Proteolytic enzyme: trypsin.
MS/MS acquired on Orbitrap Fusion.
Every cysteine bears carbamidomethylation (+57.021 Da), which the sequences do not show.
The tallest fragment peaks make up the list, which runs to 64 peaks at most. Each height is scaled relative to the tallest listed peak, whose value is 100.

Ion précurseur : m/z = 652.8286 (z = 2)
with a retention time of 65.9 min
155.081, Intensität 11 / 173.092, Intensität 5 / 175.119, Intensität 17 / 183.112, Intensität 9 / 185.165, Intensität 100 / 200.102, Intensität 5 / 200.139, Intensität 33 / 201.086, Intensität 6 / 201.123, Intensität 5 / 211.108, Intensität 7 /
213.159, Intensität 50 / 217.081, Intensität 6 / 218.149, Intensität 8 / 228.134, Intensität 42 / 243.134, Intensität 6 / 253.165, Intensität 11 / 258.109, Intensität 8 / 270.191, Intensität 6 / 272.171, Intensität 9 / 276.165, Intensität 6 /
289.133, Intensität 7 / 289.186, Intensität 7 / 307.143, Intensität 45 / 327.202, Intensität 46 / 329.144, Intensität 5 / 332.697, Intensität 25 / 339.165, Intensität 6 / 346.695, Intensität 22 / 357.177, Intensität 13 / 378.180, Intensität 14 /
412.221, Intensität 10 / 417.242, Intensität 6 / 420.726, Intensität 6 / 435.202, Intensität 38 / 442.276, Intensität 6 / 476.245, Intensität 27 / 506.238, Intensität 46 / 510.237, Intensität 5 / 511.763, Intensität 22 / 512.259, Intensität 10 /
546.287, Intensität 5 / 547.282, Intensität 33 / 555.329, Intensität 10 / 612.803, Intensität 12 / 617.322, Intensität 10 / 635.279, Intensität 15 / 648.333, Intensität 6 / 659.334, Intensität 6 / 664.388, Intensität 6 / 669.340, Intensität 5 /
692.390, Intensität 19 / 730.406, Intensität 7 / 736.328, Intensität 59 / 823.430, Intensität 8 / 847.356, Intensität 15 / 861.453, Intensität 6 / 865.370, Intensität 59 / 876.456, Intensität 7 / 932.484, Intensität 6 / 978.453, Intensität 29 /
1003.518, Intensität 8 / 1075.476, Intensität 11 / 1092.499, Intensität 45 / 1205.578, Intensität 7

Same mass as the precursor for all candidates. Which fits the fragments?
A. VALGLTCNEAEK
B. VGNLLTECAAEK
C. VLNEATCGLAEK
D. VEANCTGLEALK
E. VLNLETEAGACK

E fits best. The b and y ions that match come to 1 for A, 1 for B, 6 for C, 1 for D and 12 for E.

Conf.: high
Assignments:
173.09  int. EA-CO
185.17  a2
200.10  int. AGA
200.14  int. LN-CO
201.09  int. EA
213.16  b2
228.13  int. LN
243.13  int. LE
258.11  int. EAG
289.13  y2-H2O
307.14  y2
327.20  b3
329.14  int. EAGA
339.17  int. NLE-H2O
357.18  int. NLE
378.18  y3
435.20  y4
506.24  y5
635.28  y6
736.33  y7
847.36  y8-H2O
865.37  y8
978.45  y9
1075.48  y10-NH3
1092.50  y10
1205.58  y11
Probable second peptide in the scan: LRPSTHMQAAMLAEQAAK, 3+, precursor 652.00. Ions: y2 218.15, b2 270.19, y3 289.19, y4 417.24, y5 546.29, y6 617.32, y7 730.41, y8 861.45, y9 932.48, y10 1003.52